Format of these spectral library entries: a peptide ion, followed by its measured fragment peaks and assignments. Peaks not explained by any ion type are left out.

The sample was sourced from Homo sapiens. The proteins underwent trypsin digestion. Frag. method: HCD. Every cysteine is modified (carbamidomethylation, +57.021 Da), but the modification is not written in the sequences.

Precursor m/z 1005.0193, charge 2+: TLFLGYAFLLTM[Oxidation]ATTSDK
136.076=0.10 immonium Y
187.144=0.64 a2
215.139=1.00 b2
233.165=0.27 int. LF-CO
261.160=0.26 int. LF
292.130=0.11 int. GYA
318.181=0.14 int. FLG
332.197=0.07 int. AFL
334.176=0.08 int. LGY
344.197=0.07 b3-H2O
349.172=0.11 y3
362.208=0.37 b3
405.213=0.06 int. LGYA
439.198=0.07 int. GYAF
450.219=0.17 y4
514.302=0.07 b5-H2O
551.266=0.18 y5
622.303=0.20 y6
705.341=0.15 y7-CH4SO
769.339=0.10 y7
806.388=0.25 y8-CH4SO
870.386=0.20 y8
919.472=0.21 y9-CH4SO
983.469=0.18 y9
1032.556=0.18 y10-CH4SO
1096.554=0.12 y10
1179.625=0.20 y11-CH4SO
1243.624=0.13 y11
1250.661=0.17 y12-CH4SO
1314.660=0.11 y12
1470.745=0.18 y14-CH4SO
1534.744=0.09 y14
Confidence: almost certain, 99%

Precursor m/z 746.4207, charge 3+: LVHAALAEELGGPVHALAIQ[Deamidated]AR
110.072=0.50 immonium H
181.109=0.09 int. HA-CO
185.165=0.12 a2
209.103=0.39 int. HA
246.156=0.40 y2
280.140=0.09 int. HAA
332.208=0.17 b3-H2O
350.219=0.71 b3
421.255=0.26 b4
440.753=0.25 y8 2+
488.281=0.13 y4
492.293=0.30 b5
538.816=0.11 y10 2+
559.320=0.23 y5
567.327=0.13 y11 2+
595.836=0.16 y12 2+
605.377=0.19 b6
652.377=0.19 y13 2+
672.405=0.32 y6
675.702=1.00 y20 3+
716.900=0.11 y14 2+
743.442=0.49 y7
781.417=0.14 y15 2+
805.458=0.10 b8
816.939=0.40 y16 2+
873.480=0.31 y17 2+
880.501=0.36 y8
909.000=0.56 y18 2+
934.500=0.13 b9
944.520=0.50 y19 2+
1013.050=0.12 y20 2+
1076.620=0.22 y10
1133.642=0.14 y11
1190.663=0.43 y12
1303.745=0.11 y13
Confidence: almost certain, 99%

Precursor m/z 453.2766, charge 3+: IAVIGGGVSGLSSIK
129.103=0.90 y1-H2O
130.087=0.13 y1-NH3
143.119=0.23 int. AV-CO
145.062=0.11 int. SG
147.114=0.27 y1
157.098=0.12 int. GV
157.134=0.28 a2
171.114=0.17 int. AV
185.130=0.48 b2
258.146=0.15 int. SGL
260.198=0.15 y2
284.198=0.25 b3
285.157=0.12 int. IGGG
347.231=0.17 y3
434.264=0.52 y4
540.355=0.14 a7
547.349=0.25 y5
568.349=0.16 b7
604.370=0.56 y6
691.402=1.00 y7
961.539=0.14 y11
Confidence: almost certain, 99%